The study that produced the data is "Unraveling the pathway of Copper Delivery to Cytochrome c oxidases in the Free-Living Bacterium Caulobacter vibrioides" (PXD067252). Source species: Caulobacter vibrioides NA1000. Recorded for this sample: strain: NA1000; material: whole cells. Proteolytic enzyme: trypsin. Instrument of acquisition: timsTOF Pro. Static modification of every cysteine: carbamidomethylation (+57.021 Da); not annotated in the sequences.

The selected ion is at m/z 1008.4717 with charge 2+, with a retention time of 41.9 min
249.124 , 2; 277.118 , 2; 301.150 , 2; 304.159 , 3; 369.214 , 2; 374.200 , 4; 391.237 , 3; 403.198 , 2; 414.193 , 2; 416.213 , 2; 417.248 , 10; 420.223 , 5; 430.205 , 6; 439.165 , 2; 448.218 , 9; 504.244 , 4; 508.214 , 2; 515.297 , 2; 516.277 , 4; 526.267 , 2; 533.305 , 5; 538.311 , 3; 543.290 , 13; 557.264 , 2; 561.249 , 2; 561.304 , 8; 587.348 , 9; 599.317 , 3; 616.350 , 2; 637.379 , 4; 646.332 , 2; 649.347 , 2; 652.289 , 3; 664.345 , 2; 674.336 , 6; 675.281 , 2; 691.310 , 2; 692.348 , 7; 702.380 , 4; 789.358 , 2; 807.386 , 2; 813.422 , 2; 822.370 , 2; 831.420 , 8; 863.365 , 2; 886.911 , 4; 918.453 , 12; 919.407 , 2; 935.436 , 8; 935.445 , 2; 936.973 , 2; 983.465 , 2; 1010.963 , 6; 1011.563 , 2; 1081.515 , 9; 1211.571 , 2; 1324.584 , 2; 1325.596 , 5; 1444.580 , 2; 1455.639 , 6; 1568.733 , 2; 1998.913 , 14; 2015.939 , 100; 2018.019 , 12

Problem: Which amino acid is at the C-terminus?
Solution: Arginine (R)

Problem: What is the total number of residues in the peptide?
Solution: 18 amino acid residues.

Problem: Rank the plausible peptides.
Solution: GSVGFLMNEYSEDGLLER
Confidence: 0.99

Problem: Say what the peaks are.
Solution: y2 (304.16), y3 (417.25), y5 (587.35), y6 (702.38), y7 (831.42), y8 (918.45), y9 (1081.52), y11 (1324.58), y12 (1455.64), y13 (1568.73), y15²⁺ (886.91), b4 (301.15), b5 (448.22), b6 (561.30), b7 (692.35), b9 (935.44), y7-H2O (813.42), b5-H2O (430.21), b6-H2O (543.29), b7-H2O (674.34), b8-NH3 (789.36), a5 (420.22), a6 (533.31), a7 (664.35), precursor (2015.94)